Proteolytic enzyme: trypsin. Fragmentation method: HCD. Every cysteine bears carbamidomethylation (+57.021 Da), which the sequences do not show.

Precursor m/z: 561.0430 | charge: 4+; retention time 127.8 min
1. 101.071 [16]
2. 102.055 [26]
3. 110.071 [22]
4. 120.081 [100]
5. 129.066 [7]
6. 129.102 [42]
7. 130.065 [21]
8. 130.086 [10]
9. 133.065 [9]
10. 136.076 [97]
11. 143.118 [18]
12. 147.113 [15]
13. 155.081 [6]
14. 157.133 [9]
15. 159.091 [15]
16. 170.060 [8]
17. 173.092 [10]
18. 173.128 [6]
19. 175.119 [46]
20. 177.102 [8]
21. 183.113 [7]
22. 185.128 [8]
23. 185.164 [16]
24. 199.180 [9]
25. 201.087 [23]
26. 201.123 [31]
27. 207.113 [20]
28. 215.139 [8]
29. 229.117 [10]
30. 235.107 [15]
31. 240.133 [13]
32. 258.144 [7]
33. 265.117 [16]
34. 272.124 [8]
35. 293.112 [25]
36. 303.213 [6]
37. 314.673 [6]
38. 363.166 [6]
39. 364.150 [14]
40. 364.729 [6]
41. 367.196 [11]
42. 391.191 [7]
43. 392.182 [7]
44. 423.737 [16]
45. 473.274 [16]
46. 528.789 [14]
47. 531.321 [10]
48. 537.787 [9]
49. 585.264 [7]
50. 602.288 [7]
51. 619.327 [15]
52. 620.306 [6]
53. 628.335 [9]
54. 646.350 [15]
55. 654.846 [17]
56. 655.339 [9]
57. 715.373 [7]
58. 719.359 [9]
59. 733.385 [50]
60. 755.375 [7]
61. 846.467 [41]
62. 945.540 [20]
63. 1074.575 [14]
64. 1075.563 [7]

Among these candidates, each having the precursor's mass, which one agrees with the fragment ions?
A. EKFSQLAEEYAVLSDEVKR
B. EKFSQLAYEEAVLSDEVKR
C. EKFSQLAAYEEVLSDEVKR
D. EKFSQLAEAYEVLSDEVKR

D. The number of matched b and y ions is 14 for A, 13 for B, 15 for C and 17 for D.

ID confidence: 99%
Fragment matches:
175.119	y1
303.213	y2
531.321	y4
646.350	y5
846.467	y7
423.737	y7^2+
945.540	y8
473.274	y8^2+
1074.575	y9
537.787	y9^2+
619.327	y10^2+
654.846	y11^2+
719.359	y12^2+
258.144	b2
620.306	b5
733.385	b6
367.196	b6^2+
628.335	y5-H2O
314.673	y5-H2O^2+
528.789	y9-H2O^2+
240.133	b2-H2O
602.288	b5-H2O
715.373	b6-H2O
102.055	a1
157.133	int LA-CO
173.092	int AE-CO
173.128	int LS-CO
183.113	int LS-H2O
185.128	int LA
201.087	int AE
201.123	int LS
207.113	int FS-CO
229.117	int EV
235.107	int FS
265.117	int YE-CO
272.124	int AEA
293.112	int YE
363.166	int FSQ
364.150	int EAY
392.182	int YEV
101.071	immonium Q
120.081	immonium F
136.076	immonium Y